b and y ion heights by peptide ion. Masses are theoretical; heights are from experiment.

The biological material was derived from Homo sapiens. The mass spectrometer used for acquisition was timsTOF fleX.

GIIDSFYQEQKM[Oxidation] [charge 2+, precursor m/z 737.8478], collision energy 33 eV
284.197 35 b3
399.224 51 b4
486.256 100 b5
989.440 43 y7
1076.472 45 y8
1191.499 17 y9
1304.583 62 y10

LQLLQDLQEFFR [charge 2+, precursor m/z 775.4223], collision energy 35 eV
242.150 75 b2
355.234 9 b3
468.318 98 b4
596.377 18 b5
598.298 63 y4
711.404 100 b6
726.357 48 y5
824.488 28 b7
839.441 23 y6
952.546 19 b8
954.468 32 y7
1081.589 47 b9
1082.526 54 y8
1195.611 63 y9
1308.695 31 y10

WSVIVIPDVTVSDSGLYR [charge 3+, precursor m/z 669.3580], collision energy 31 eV
274.119 57 b2
486.271 49 b4
508.288 66 y4
585.340 65 b5
595.320 84 y5
654.825 100 y12(2+)
698.424 65 b6
710.347 72 y6
711.367 51 y13(2+)
797.379 83 y7
896.447 52 y8
910.494 35 y17(2+)
910.503 40 b8
997.495 40 y9
1096.563 65 y10
1308.643 46 y12

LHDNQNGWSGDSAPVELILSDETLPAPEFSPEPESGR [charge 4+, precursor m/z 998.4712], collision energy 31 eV
273.138 24 y5(2+)
386.185 88 y7(2+)
429.701 35 y8(2+)
448.215 24 y4
483.215 47 b8(2+)
503.235 43 y9(2+)
545.268 5 y5
608.279 32 b5
616.283 100 y11(2+)
674.310 21 y6
691.790 29 b13(2+)
700.328 71 y13(2+)
771.363 37 y7
854.372 27 b16(2+)
858.395 31 y8
965.422 16 b8
972.945 35 y18(2+)
1005.464 24 y9
1023.998 21 b19(2+)
1029.487 27 y19(2+)
1067.514 68 b20(2+)
1134.506 18 y10
1231.559 14 y11
1240.072 50 b23(2+)
1256.626 21 y23(2+)
1296.614 45 b24(2+)
1380.659 20 b26(2+)
1399.649 5 y13

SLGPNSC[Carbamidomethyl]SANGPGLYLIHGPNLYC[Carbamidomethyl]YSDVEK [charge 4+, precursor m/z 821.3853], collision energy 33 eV
450.692 35 y7(2+)
469.241 40 b5
556.273 30 b6
577.283 6 y5
588.766 38 y9(2+)
716.303 25 b7
740.346 46 y6
791.354 64 y13(2+)
803.335 35 b8
847.896 42 y14(2+)
874.372 95 b9
900.377 36 y7
904.438 37 y15(2+)
985.969 100 y16(2+)
988.415 32 b10
1042.511 42 y17(2+)
1045.437 17 b11
1054.005 37 b21(2+)
1063.440 26 y8
1071.022 66 y18(2+)
1110.547 32 b22(2+)
1119.549 33 y19(2+)
1148.059 11 y20(2+)
1199.511 35 b13
1205.081 45 y21(2+)
1364.131 24 y24(2+)

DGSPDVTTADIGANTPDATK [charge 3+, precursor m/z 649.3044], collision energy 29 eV
260.088 8 b3
316.666 23 y6(2+)
319.198 14 y3
409.206 16 y8(2+)
434.225 17 y4
437.717 16 y9(2+)
472.167 16 b5
494.259 17 y10(2+)
531.277 32 y5
551.772 6 y11(2+)
571.236 28 b6
587.291 12 y12(2+)
632.325 57 y6
637.815 24 y13(2+)
672.284 23 b7
688.339 26 y14(2+)
737.873 14 y15(2+)
746.368 54 y7
773.331 14 b8
817.405 30 y8
843.913 35 y17(2+)
844.368 9 b9
874.427 100 y9
887.429 14 y18(2+)
959.395 56 b10
987.511 28 y10
1072.479 4 b11
1102.537 17 y11
1129.501 13 b12
1173.575 11 y12
1200.538 5 b13
1274.622 5 y13
1314.581 12 b14
1375.670 9 y14
1415.629 8 b15

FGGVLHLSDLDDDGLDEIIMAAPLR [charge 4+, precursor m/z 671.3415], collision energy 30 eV
329.689 35 y6(2+)
385.256 18 y3
386.231 62 y7(2+)
456.293 35 y4
520.282 14 b10(2+)
527.330 96 y5
577.796 17 b11(2+)
611.330 30 b6
658.370 100 y6
692.823 16 b13(2+)
707.374 24 y13(2+)
721.333 21 b14(2+)
724.414 6 b7
764.887 21 y14(2+)
771.455 91 y7
777.875 27 b15(2+)
811.446 19 b8
835.389 78 b16(2+)
884.539 14 y8
899.910 45 b17(2+)
926.473 14 b9
956.452 40 b18(2+)
1013.581 6 y9
1039.557 29 b10
1128.608 15 y10
1154.584 18 b11
1384.638 10 b13
1441.659 16 b14
1528.768 22 y14